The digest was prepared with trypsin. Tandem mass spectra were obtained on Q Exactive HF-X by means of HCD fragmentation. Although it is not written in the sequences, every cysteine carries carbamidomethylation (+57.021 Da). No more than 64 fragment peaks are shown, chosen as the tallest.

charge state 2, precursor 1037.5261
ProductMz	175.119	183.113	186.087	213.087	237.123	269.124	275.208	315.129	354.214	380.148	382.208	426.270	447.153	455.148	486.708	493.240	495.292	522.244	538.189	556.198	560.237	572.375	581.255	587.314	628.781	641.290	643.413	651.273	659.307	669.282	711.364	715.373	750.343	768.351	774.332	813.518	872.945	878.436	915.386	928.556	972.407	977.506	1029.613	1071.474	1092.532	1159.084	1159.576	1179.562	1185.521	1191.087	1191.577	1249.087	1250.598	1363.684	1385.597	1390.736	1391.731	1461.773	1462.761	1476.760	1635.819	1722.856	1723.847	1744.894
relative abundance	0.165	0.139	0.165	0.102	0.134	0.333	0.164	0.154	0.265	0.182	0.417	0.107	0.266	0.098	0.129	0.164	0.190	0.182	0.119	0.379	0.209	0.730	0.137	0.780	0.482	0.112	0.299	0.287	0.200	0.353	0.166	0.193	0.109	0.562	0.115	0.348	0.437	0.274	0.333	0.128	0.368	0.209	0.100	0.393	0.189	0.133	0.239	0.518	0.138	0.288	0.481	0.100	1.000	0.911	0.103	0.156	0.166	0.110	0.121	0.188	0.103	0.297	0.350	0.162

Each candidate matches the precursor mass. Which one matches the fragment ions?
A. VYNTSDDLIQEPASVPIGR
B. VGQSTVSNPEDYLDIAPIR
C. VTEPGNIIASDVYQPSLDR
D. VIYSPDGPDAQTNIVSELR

Select C (VTEPGNIIASDVYQPSLDR).

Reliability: 0.99
Peaks accounted for: 175.119 y1, 183.113 b2-H2O, 269.124 int(PGN), 382.208 int(PGNI), 495.292 int(PGNII), 581.255 b6-NH3, 587.314 y5, 711.364 b7, 715.373 y6, 872.945 y16++, 878.436 y7, 977.506 y8, 1092.532 y9, 1179.562 y10, 1250.598 y11, 1363.684 y12, 1476.760 y13, 1744.894 y16